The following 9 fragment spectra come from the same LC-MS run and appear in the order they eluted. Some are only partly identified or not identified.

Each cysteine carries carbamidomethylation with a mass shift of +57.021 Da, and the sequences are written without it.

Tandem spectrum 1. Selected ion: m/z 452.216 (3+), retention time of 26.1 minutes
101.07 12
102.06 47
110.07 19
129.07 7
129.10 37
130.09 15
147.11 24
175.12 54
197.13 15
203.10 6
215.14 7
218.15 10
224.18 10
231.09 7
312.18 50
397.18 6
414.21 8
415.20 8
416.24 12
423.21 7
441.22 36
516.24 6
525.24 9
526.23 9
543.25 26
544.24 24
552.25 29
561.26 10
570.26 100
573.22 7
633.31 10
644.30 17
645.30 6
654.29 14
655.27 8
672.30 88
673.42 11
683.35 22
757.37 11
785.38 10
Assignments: 101.07 [immonium Q] | 102.06 [a1] | 110.07 [immonium H] | 175.12 [y1] | 312.18 [y2] | 397.18 [b3-H2O] | 414.21 [internal REQ] | 415.20 [b3] | 423.21 [y3-H2O] | 441.22 [y3] | 525.24 [b4-H2O] | 526.23 [b4-NH3] | 543.25 [b4] | 552.25 [y4-H2O] | 570.26 [y4] | 644.30 [a5] | 654.29 [b5-H2O] | 655.27 [b5-NH3] | 672.30 [b5] | 683.35 [y5] | 785.38 [b6]
Top candidate: EREQQ(deam)IEEHR [65%]; or EREQ(deam)QIEEHR [20%]
The fragments leave the site open.

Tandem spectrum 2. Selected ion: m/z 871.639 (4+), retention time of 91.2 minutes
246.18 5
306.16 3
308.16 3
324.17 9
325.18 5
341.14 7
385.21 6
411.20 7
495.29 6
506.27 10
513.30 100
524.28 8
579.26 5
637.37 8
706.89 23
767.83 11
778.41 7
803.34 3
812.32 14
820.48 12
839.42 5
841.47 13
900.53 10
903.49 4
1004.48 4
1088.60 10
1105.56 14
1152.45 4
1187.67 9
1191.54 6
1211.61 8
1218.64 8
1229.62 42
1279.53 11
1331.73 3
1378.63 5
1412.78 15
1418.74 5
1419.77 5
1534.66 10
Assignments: 767.83 [y15 2+] | 803.34 [y16 2+] | 812.32 [b8] | 1152.45 [b11] | 1279.53 [y12] | 1378.63 [b13] | 1534.66 [y15]
Top candidate: AN(deam)GHSTDQPQDLLGNSLQAPASPSSSTSSHCSSR at M+1 [40%]

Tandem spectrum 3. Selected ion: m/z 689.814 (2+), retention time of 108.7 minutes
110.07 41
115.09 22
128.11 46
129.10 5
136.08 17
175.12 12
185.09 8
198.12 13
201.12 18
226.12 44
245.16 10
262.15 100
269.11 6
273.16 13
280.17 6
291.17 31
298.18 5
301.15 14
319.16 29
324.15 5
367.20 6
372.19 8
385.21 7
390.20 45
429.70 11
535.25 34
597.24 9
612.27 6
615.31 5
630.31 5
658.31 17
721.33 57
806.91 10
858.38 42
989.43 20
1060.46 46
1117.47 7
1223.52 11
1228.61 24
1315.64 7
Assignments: 110.07 [immonium H] | 128.11 [a1] | 136.08 [immonium Y] | 175.12 [y1] | 262.15 [y2] | 269.11 [internal MH] | 291.17 [a2] | 301.15 [b2-H2O] | 319.16 [b2] | 324.15 [internal HW] | 372.19 [b3-H2O] | 390.20 [b3] | 429.70 [y7 2+] | 535.25 [y5] | 630.31 [a5] | 658.31 [b5] | 721.33 [y6] | 858.38 [y7] | 989.43 [y8] | 1060.46 [y9] | 1117.47 [b9] | 1223.52 [y10]
Top candidate: (ac)-IYAMHWGTDSR [85%]

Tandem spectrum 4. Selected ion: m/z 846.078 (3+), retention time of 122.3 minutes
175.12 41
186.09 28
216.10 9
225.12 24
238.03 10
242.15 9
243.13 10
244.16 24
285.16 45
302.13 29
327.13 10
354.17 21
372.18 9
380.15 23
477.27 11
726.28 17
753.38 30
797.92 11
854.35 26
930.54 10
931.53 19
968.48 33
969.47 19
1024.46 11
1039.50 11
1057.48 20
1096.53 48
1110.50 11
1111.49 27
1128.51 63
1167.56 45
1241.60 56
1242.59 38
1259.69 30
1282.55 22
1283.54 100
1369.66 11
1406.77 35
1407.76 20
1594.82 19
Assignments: 216.10 [internal SQ] | 225.12 [b2-H2O] | 242.15 [internal LQ] | 243.13 [b2] | 354.17 [b3-H2O] | 372.18 [b3] | 477.27 [y5] | 753.38 [y7] | 968.48 [y9] | 1039.50 [y10] | 1057.48 [b9] | 1096.53 [y11] | 1110.50 [b10-H2O] | 1111.49 [b10-NH3] | 1128.51 [b10] | 1167.56 [y12] | 1241.60 [b11] | 1369.66 [b12]
Top candidate: (ac)-LSELDDRADALQAGASQFETSAAK [35%]

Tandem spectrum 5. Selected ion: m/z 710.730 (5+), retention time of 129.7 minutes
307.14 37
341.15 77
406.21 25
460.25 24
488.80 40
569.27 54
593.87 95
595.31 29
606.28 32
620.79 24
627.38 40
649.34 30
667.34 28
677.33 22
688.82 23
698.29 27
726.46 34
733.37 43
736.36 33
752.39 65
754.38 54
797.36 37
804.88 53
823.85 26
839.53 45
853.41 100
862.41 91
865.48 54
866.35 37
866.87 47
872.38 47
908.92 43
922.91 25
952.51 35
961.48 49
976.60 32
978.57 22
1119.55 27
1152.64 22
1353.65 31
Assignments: 307.14 [y2] | 406.21 [y3] | 569.27 [y15 3+] | 595.31 [internal PPLTAD] | 620.79 [b11 2+] | 649.34 [y5] | 677.33 [b12 2+] | 698.29 [b6] | 797.36 [b7] | 804.88 [y14 2+] | 853.41 [y15 2+] | 922.91 [b16 2+] | 1353.65 [b12]
Top candidate: SHCIAEVEKDAIPENLPPLTADFAEDKDVCK, carrying a calcium ion in place of two protons (+37.947 Da) at an undetermined site [40%]

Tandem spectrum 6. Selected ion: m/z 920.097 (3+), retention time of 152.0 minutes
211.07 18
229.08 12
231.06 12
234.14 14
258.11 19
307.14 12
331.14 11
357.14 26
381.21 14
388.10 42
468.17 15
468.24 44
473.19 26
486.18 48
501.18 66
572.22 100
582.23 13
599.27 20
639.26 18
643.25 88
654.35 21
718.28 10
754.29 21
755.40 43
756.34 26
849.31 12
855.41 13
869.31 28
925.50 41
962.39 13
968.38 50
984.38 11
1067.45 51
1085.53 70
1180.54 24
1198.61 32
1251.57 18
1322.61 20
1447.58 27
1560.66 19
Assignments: 211.07 [b2-H2O] | 229.08 [b2] | 234.14 [y2] | 258.11 [internal QE] | 331.14 [internal ICG] | 357.14 [b3] | 381.21 [y3] | 468.17 [b4-H2O] | 468.24 [y4] | 486.18 [b4] | 582.23 [b5-NH3] | 599.27 [b5] | 654.35 [y6] | 755.40 [y7] | 925.50 [y9] | 1085.53 [y10] | 1180.54 [b21-H2O 2+] | 1198.61 [y11] | 1447.58 [b12] | 1560.66 [b13]
Top candidate: (ac)-ADQELMTYSHDNIICGITSVSFSK [75%]

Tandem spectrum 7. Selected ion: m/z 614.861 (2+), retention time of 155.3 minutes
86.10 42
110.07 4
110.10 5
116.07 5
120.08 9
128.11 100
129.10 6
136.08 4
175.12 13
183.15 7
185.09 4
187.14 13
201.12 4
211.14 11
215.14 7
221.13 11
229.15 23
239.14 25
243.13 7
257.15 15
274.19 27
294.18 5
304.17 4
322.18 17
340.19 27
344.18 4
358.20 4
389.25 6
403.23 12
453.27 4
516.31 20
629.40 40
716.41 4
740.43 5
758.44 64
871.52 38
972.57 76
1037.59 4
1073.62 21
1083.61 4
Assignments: 86.10 [immonium L/I] | 128.11 [a1] | 175.12 [y1] | 187.14 [internal TL-CO] | 215.14 [internal TL] | 229.15 [a2] | 239.14 [b2-H2O] | 243.13 [internal LE] | 257.15 [b2] | 274.19 [y2] | 340.19 [b3-H2O] | 344.18 [internal TLE] | 358.20 [b3] | 403.23 [y3] | 453.27 [b4-H2O] | 516.31 [y4] | 629.40 [y5] | 740.43 [y6-H2O] | 758.44 [y6] | 871.52 [y7] | 972.57 [y8] | 1073.62 [y9]
Top candidate: (ac)-LTTLELLEVR [85%]

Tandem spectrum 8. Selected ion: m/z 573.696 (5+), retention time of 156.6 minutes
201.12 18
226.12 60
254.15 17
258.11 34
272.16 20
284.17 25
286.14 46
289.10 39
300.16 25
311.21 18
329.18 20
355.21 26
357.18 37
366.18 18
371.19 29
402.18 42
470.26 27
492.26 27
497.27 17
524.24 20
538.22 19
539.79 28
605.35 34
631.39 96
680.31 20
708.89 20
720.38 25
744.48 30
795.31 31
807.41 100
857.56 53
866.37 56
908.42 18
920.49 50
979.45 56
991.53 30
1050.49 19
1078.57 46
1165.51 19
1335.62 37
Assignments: 201.12 [internal LS] | 226.12 [internal PGA] | 254.15 [internal ALS-H2O] | 258.11 [internal ADA] | 272.16 [internal ALS] | 284.17 [y2] | 286.14 [b3] | 300.16 [internal DAL] | 329.18 [a4] | 355.21 [y3] | 357.18 [b4] | 366.18 [internal HLD] | 371.19 [internal ADAL] | 470.26 [b5] | 492.26 [y4] | 539.79 [y10 2+] | 605.35 [y5] | 708.89 [y14 2+] | 720.38 [y6] | 807.41 [y7] | 920.49 [y8] | 991.53 [y9] | 1078.57 [y10] | 1335.62 [b14]
Top candidate: VADALAS(fo)AAGHLDDLPGALSALSDLHAHK [75%]

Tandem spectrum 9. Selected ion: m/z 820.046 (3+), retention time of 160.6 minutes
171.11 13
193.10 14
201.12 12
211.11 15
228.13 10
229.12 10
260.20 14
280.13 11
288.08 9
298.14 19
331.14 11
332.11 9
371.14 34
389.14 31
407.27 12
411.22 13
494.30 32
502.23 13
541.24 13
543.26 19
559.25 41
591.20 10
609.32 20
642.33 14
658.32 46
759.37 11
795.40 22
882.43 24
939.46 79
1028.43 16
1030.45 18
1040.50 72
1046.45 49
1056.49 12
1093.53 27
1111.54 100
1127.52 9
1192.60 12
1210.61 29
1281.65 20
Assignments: 171.11 [internal LG] | 201.12 [a2] | 211.11 [b2-H2O] | 229.12 [b2] | 260.20 [y2] | 288.08 [internal DDG] | 331.14 [internal CLG] | 332.11 [internal TDD] | 371.14 [b3-H2O] | 389.14 [b3] | 407.27 [y3] | 494.30 [y4] | 502.23 [b4] | 541.24 [b5-H2O] | 559.25 [b5] | 609.32 [y5] | 658.32 [b6] | 759.37 [b7] | 795.40 [y6] | 882.43 [y7] | 939.46 [y8] | 1028.43 [b10-H2O] | 1040.50 [y9] | 1046.45 [b10] | 1093.53 [y10-H2O] | 1111.54 [y10] | 1192.60 [y11-H2O] | 1210.61 [y11] | 1281.65 [y12]
Top candidate: (ac)-VSCLGVTDDGMAVATGSWDSFLK [90%]

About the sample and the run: The specimen is from Mus musculus. The study asks whether activated Gαo directly binds effector proteins in the brain. Gαo complexes were immunopurified from mouse brain lysates pretreated with GDP or GTPγS, with control IgG immunoprecipitations as negative controls, in triplicate, and analysed by LC-MS/MS to find proteins enriched with active Gαo. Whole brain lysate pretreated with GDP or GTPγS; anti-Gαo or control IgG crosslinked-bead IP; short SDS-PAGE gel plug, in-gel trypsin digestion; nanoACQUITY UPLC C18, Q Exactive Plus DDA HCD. Sample details: material: whole brain lysate immunoprecipitate; treatment: anti-Gαo IP, GDP; dose: 100 µM nucleotide; extract: gel plug in-gel tryptic digest. Protease: trypsin. The instrument was Q Exactive Plus.